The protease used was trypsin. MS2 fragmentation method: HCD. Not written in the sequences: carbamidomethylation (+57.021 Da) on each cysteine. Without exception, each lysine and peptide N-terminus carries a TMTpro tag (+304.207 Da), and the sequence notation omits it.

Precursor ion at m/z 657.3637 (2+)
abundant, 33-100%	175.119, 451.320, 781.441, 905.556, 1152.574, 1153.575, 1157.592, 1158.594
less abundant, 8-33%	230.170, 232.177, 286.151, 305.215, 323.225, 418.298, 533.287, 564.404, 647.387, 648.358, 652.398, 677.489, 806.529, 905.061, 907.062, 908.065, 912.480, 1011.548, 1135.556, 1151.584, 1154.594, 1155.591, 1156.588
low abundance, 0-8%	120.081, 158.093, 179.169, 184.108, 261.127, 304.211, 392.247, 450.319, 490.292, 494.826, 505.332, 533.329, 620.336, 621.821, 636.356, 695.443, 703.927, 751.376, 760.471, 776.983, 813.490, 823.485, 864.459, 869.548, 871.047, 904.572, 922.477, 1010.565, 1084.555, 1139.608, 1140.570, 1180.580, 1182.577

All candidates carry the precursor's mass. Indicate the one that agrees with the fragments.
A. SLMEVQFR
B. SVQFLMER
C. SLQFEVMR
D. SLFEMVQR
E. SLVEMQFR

Result: D, SLFEMVQR. Matched fragment ions of the b and y series: 5 for A, 5 for B, 5 for C, 10 for D and 5 for E.

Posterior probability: 99%
Interpreted peaks: 120.08 F immonium | 158.09 y1-NH3 | 175.12 y1 | 286.15 y2-NH3 | 305.22 tag ion | 392.25 b1 | 505.33 b2 | 533.29 y4 | 648.36 prec-H2O++ | 652.40 b3 | 781.44 b4 | 912.48 b5 | 922.48 y7 | 1011.55 b6 | 1139.61 b7